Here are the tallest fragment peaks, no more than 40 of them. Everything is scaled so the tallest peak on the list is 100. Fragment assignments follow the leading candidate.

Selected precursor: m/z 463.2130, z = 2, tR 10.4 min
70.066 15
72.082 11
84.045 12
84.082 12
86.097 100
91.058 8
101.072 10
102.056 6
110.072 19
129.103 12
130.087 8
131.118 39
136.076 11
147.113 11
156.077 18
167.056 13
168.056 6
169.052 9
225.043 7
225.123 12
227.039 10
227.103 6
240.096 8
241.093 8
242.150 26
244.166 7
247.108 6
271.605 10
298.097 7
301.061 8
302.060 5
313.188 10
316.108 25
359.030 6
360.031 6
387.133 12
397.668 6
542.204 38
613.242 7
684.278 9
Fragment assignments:
  156.077 y(1) +H
  316.108 y(2) +C(cam)
  542.204 y(4) +PE
  271.605 y(4)++
  613.242 y(5) +A
  684.278 y(6) +A
  242.150 b(2) +LQ
  313.188 b(3) +A
  298.097 y(2)-H2O
  397.668 y(7)-H2O++
  225.123 b(2)-NH3
  227.103 internal PE
  387.133 internal PEC(cam)
  70.066 immonium P
  84.045 immonium E-H2O
  86.097 immonium L/I
  101.072 immonium Q
  102.056 immonium E
  110.072 immonium H
Rank 1: LQAAPEC(cam)H (confidence 99%)
Modifications: carbamidomethylation on C7 | Elemental formula: C38H60N12O13S | Precursor mass error: -1.0 ppm | Matched intensity: 62% | Backbone bonds with an ion: 5 of 7 | Precursor neutral mass: 924.411 Da | Specificity: one end was not made by the enzyme | Order taken from the database: L1-Q2, P5-E6

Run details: Proteins were subjected to digestion with trypsin. Method used for fragmentation: HCD.